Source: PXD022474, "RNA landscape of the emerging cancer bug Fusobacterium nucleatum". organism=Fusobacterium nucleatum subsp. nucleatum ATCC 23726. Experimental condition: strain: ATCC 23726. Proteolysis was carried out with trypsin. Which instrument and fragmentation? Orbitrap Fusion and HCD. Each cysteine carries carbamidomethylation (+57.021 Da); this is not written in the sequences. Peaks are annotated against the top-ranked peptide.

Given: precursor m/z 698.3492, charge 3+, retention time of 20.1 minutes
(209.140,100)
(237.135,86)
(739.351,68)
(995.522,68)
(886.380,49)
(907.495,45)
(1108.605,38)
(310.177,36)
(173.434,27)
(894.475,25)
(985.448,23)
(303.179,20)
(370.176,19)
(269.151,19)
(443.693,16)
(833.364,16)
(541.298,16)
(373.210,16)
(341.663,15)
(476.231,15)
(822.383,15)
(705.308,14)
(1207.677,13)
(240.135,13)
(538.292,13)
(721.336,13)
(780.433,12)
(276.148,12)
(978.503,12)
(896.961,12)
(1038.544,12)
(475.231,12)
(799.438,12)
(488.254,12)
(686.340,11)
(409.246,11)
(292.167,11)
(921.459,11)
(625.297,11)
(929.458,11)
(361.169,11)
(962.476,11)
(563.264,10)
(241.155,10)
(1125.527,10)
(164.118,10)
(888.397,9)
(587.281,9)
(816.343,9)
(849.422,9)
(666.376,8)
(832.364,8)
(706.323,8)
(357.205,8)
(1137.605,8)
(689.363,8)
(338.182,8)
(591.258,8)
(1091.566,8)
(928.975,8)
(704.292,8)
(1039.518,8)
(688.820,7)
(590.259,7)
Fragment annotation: 209.140 (a2), 237.135 (b2), 292.167 (y2-H2O), 310.177 (y2), 338.182 (b3), 341.663 (b7++), 361.169 (b8-H2O++), 370.176 (b8++), 409.246 (y3), 443.693 (b9++), 538.292 (y4), 625.297 (b6), 666.376 (y5), 721.336 (b8-H2O), 739.351 (b8), 780.433 (y6), 822.383 (b9-CH4SO), 886.380 (b9), 894.475 (y7), 896.961 (y17-CH4SO++), 928.975 (y17++), 978.503 (y18++), 985.448 (b10), 995.522 (y8), 1091.566 (y9-NH3), 1108.605 (y9), 1207.677 (y10)
Call: HVTTGEGGM(+15.99)VLTNNKEVYK
ID confidence: almost certain
Other contenders: none
Chemical formula: C89H145N25O31S
Calculated mass: 2092.0259 Da
Precursor mass error: -0.1 ppm
Intensity explained: 61%
Bonds covered: 15 of 18
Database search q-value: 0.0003
Source protein: UDP-4-keto-6-deoxy-N-acetylglucosamine 4-aminotransferase (pseC, D5RFF7)
Residues: 185-203
Taxon: Fusobacterium nucleatum
Measured neutral mass: 2092.026 Da
Apparently also in the isolation window: KEVMPAPTPAPEK (2+), giving 373.210 (y3), 488.254 (b4), 541.298 (y5), 907.495 (y9), 1137.605 (y11)